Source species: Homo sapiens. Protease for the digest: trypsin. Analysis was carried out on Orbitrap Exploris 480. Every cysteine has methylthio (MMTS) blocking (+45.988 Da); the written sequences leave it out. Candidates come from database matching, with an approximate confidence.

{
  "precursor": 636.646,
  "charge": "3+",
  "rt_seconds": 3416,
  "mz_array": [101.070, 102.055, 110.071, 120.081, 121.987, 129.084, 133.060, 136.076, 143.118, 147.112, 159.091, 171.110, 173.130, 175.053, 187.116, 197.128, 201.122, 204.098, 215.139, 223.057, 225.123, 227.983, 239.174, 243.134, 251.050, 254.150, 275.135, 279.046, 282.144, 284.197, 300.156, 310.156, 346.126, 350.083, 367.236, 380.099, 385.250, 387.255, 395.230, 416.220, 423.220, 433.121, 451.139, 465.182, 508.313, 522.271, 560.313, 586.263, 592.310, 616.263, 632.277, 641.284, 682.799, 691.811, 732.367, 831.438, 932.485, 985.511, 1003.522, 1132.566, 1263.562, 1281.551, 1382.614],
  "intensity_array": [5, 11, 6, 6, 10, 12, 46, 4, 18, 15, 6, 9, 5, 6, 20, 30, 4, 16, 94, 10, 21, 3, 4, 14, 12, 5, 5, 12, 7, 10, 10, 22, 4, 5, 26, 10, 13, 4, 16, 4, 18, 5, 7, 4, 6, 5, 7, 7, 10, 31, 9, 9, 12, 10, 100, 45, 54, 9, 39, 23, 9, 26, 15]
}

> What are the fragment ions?
147.112 y1, 560.313 y4, 732.367 y6, 831.438 y7, 416.220 y7²⁺, 932.485 y8, 1003.522 y9, 1132.566 y10, 1281.551 y11, 641.284 y11²⁺, 1382.614 y12, 691.811 y12²⁺, 243.134 b2, 300.156 b3, 985.511 y9-H2O, 1263.562 y11-H2O, 632.277 y11-H2O²⁺, 682.799 y12-H2O²⁺, 225.123 b2-H2O, 282.144 b3-H2O, 395.230 b4-H2O, 508.313 b5-H2O, 102.055 a1, 215.139 a2, 173.130 int(TV-CO), 201.122 int(TV), 223.057 int(TC-CO), 251.050 int(TC), 279.046 int(CE), 284.197 int(IGL), 350.083 int(CEA), 110.071 imm. H, 136.076 imm. Y

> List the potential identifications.
EIGLLTCEATVN[Deamidated]GHLYK (confidence 0.95)

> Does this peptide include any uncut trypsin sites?
Missed sites: 0.